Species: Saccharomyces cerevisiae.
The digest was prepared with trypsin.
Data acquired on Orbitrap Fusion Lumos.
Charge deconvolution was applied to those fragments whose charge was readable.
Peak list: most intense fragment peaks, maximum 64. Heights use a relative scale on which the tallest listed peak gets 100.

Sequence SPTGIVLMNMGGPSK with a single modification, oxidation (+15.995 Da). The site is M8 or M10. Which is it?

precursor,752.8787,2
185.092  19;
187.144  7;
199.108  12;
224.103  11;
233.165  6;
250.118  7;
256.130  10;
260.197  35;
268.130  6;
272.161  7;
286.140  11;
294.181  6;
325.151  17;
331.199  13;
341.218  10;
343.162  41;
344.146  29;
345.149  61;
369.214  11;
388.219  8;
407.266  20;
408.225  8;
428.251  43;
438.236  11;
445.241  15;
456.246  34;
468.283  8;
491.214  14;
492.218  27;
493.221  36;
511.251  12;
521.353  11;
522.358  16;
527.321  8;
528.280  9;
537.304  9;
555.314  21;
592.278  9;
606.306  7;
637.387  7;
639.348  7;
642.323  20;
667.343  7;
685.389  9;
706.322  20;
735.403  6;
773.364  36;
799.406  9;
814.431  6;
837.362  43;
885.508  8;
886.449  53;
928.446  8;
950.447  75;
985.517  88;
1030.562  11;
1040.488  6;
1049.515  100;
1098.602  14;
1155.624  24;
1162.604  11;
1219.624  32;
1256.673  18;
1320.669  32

It is M10, and not M8, that fits y6 at 592.278 and y7 at 706.322. Position of the modification: M10. Written out: SPTGIVLMNM[Oxidation]GGPSK.

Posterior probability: 0.99
Explained peaks: 185.092 is b2 | 199.108 is PT internal | 256.130 is PTG internal | 268.130 is b3-H2O | 272.161 is TGI internal | 286.140 is b3 | 325.151 is b4-H2O | 331.199 is y3 | 343.162 is b4 | 345.149 is y7-NH3++ | 369.214 is PTGI internal | 388.219 is y4 | 428.251 is a5 | 438.236 is b5-H2O | 445.241 is y5 | 456.246 is b5 | 468.283 is PTGIV internal | 527.321 is a6 | 528.280 is y6-CH4SO | 537.304 is b6-H2O | 555.314 is b6 | 592.278 is y6 | 642.323 is y7-CH4SO | 706.322 is y7 | 773.364 is y8-CH4SO | 837.362 is y8 | 886.449 is y9-CH4SO | 950.447 is y9 | 985.517 is y10-CH4SO | 1049.515 is y10 | 1098.602 is y11-CH4SO | 1155.624 is y12-CH4SO | 1162.604 is y11 | 1219.624 is y12 | 1256.673 is y13-CH4SO | 1320.669 is y13